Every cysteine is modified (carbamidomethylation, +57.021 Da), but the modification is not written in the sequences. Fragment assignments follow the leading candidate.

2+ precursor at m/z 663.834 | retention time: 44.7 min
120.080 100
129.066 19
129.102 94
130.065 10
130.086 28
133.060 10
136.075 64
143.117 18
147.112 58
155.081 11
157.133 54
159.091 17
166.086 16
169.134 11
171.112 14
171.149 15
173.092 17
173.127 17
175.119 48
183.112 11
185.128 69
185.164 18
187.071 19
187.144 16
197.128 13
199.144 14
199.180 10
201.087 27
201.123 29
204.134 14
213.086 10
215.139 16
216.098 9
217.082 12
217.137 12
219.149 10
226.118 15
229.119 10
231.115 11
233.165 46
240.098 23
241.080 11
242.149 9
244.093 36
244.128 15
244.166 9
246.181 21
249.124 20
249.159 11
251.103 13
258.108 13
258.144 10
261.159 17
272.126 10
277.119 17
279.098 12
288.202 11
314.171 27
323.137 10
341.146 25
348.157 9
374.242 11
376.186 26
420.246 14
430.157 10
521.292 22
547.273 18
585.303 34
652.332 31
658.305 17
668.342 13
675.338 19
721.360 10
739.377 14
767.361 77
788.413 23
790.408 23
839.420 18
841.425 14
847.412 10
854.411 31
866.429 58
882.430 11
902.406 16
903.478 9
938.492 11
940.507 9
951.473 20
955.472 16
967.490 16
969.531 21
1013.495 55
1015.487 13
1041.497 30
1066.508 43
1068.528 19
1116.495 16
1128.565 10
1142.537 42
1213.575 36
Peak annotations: 147.112 (y1), 246.181 (y2), 420.246 (y4), 521.292 (y5), 652.332 (y6), 767.361 (y7), 866.429 (y8), 1013.495 (y9), 1142.537 (y10), 1213.575 (y11), 185.128 (b2), 314.171 (b3), 675.338 (b6), 129.102 (y1-H2O), 130.086 (y1-NH3), 157.133 (a2), 348.157 (internal AEF), 376.186 (internal EFV), 120.080 (immonium F)
Assignment: LAEFVDMTSSVK
Assignment confidence: secure, 99%
PTMs: none
Share of listed intensity explained: 38%
Observed mass: 1325.653 Da
Residues the ladder does not order: none

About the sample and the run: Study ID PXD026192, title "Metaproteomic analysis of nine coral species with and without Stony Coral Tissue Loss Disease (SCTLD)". The sample: organism: Dichocoenia stokesii; material: coral nubbin (tissue with skeleton). Protease for the digest: trypsin. Which instrument? Orbitrap Fusion Lumos.